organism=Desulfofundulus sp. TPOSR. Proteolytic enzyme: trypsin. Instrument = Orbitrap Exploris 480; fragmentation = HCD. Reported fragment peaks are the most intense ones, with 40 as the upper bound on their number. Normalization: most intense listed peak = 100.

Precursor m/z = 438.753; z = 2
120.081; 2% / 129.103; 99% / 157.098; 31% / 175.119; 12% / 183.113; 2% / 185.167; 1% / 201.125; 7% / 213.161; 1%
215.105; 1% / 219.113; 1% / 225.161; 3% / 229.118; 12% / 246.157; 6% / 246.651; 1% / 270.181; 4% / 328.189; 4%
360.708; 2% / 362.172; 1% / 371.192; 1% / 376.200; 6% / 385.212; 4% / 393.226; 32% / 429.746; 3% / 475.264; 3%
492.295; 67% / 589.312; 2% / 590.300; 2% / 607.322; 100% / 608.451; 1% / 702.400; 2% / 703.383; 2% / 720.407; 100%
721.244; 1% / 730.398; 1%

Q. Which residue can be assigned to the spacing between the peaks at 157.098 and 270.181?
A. A residue mass of 113.084, that of leucine or isoleucine (L/I), matches the observed gap of 113.083.

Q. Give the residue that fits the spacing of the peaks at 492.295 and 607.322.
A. It works out to 115.027, which fits aspartate (D) (residue mass 115.027).

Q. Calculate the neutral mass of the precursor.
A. The calculation (m/z − 1.00728) × 2 returns 875.491 Da.

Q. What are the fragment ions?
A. {"175.119": "y1 +R", "246.157": "y2 +A", "393.226": "y3 +F", "492.295": "y4 +V", "246.651": "y4(2+)", "607.322": "y5 +D", "720.407": "y6 +L", "360.708": "y6(2+)", "157.098": "b2 +GV", "270.181": "b3 +L", "385.212": "b4 +D", "376.200": "y3-NH3", "475.264": "y4-NH3", "589.312": "y5-H2O", "590.300": "y5-NH3", "702.400": "y6-H2O", "703.383": "y6-NH3", "129.103": "a2", "429.746": "precursor-H2O(2+)", "185.167": "VL-CO internal", "201.125": "LD-CO internal", "213.161": "VL internal", "215.105": "DV internal", "219.113": "FA internal", "229.118": "LD internal", "328.189": "VLD internal", "362.172": "DVF internal", "120.081": "imm. F"}

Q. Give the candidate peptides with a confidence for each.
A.
1. GVLDVFAR (99%)